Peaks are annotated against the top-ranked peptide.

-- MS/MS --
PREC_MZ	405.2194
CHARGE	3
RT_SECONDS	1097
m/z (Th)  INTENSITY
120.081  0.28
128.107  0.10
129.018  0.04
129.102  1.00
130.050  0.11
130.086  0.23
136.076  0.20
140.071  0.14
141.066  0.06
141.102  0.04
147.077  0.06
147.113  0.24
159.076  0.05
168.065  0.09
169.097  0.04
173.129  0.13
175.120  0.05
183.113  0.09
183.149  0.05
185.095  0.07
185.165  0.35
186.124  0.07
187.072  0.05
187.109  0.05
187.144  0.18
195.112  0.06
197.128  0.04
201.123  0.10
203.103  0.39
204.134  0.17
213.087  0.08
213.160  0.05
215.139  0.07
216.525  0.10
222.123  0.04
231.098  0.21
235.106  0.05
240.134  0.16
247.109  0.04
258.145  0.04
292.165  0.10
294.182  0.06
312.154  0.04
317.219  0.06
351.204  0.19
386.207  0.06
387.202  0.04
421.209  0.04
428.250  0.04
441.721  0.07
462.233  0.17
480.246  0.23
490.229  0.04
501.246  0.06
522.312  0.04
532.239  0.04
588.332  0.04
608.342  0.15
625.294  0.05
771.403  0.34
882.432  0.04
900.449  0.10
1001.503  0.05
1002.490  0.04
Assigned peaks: 147.11 is y1; 294.18 is y2; 351.20 is y3; 480.25 is y4; 608.34 is y5; 771.40 is y6; 386.21 is y6(2+); 900.45 is y7; 1001.50 is y8; 501.25 is y8(2+); 213.16 is b2; 129.10 is y1-18; 130.09 is y1-17; 462.23 is y4-18; 882.43 is y7-18; 441.72 is y7-18(2+); 185.17 is a2; 421.21 is int(EYK); 120.08 is immonium F; 136.08 is immonium Y
Candidate peptides:
- IVTEYKEGFK 99%
PTMs: none | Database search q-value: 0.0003 | Termini: one end was not made by the enzyme | Stretches of unproven order: I1-V2

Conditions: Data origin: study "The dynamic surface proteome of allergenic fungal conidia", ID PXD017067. Proteolytic enzyme: trypsin. The spectra were recorded on Q Exactive.